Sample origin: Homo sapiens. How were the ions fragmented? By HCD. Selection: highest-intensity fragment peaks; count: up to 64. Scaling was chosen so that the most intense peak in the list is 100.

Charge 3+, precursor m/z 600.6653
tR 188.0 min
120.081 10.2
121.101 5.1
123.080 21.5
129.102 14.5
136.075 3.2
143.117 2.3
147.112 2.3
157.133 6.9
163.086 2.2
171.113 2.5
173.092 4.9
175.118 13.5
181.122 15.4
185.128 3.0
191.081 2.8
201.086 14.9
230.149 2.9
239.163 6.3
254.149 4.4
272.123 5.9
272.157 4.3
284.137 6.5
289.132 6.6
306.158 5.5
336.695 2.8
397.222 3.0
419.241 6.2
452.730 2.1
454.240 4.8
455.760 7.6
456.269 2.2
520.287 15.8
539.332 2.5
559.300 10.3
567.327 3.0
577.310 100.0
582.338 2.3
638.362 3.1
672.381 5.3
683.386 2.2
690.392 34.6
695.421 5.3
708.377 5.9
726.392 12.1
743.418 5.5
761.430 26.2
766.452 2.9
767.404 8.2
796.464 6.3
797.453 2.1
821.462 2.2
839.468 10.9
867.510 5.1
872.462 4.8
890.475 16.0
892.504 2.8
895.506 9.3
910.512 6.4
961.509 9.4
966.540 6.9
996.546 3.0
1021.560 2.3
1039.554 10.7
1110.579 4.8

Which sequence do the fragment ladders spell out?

The precursor is at m/z 600.6653, its charge is 3+, and its neutral mass is 1798.974 Da.

Take water plus a proton (19.018) as the start and read the y series from the C-terminus:
y1 175.118: +156.100 = R
y2 306.158: +131.040 = M
y3 419.241: +113.083 = L/I
y4 520.287: +101.046 = T
y5 577.310: +57.023 = G
y6 690.392: +113.082 = L/I
y7 761.430: +71.038 = A
y8 890.475: +129.045 = E
y9 961.509: +71.034 = A
From the final y ion to the whole peptide (MH+): 838.47 = residues not identified by this step

The b series goes from the N-terminus, and its starting value is a proton (1.007):
b 726.392: +725.385 = residues not identified by this step
b 839.468: +113.076 = L/I
b 910.512: +71.044 = A
b 1039.554: +129.042 = E
b 1110.579: +71.025 = A

From these steps alone: <725.385>LAEALGTLMR. Read L as L or I.

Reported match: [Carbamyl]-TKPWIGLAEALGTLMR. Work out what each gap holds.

The gap of 725.385 is [Carbamyl]-TKPWIG, calculated 725.386.
The peptide's calculated mass is 1798.976 Da.

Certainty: firm
Identified fragments: {"577.310": "y5", "690.392": "y6", "761.430": "y7", "890.475": "y8", "520.287": "y4", "201.086": "internal-AE", "175.118": "y1", "726.392": "b6", "839.468": "b7", "1039.554": "b9", "559.300": "y5-H2O", "961.509": "y9", "455.760": "b8^2+", "157.133": "internal-LA-CO", "289.132": "y2-NH3", "284.137": "internal-PW", "910.512": "b8", "419.241": "y3", "708.377": "b6-H2O", "272.123": "internal-AEA", "743.418": "y7-H2O", "306.158": "y2", "672.381": "y6-H2O", "173.092": "internal-AE-CO", "872.462": "y8-H2O", "454.240": "internal-PWIG", "1110.579": "b10", "254.149": "internal-LGT-H2O", "272.157": "internal-LGT", "638.362": "internal-PWIGLA", "185.128": "internal-LA", "397.222": "internal-PWI", "567.327": "internal-PWIGL", "336.695": "y6-H2O^2+", "892.504": "b8-H2O", "171.113": "internal-IG", "143.117": "internal-IG-CO", "821.462": "b7-H2O"}